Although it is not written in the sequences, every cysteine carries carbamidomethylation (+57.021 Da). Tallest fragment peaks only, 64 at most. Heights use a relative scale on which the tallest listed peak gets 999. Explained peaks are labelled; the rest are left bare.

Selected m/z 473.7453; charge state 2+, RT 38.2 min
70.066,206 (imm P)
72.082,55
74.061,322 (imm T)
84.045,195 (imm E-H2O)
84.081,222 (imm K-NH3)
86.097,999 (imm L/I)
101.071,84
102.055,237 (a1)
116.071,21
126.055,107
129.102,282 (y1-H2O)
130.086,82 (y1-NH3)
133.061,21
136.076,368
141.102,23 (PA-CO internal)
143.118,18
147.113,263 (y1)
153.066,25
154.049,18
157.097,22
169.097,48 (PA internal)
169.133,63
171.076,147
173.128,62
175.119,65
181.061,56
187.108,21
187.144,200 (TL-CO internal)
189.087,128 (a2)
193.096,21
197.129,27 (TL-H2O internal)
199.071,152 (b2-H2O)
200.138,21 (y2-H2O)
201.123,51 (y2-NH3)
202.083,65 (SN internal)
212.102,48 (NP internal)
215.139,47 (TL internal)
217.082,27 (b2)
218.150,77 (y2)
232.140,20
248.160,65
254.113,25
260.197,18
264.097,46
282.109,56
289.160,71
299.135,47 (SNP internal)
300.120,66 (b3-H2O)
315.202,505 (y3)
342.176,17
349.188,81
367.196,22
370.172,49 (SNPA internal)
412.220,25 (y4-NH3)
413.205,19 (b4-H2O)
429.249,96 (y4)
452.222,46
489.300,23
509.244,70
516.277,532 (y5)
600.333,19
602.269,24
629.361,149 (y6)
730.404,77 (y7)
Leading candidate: ESTLSNPAK
Confidence: confident, 99%
Modified residues: none
Calculated monoisotopic mass: 945.4767 Da
Precursor mass error: -0.7 ppm
Cleavages seen: 7 of 8
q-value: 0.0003

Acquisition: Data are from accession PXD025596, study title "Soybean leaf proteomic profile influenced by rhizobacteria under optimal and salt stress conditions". This sample is of Glycine max origin. Sample details: material: leaf; setting: growth chamber, vermiculite; time: 28 days after planting. Enzyme: trypsin. Measured on Q Exactive HF.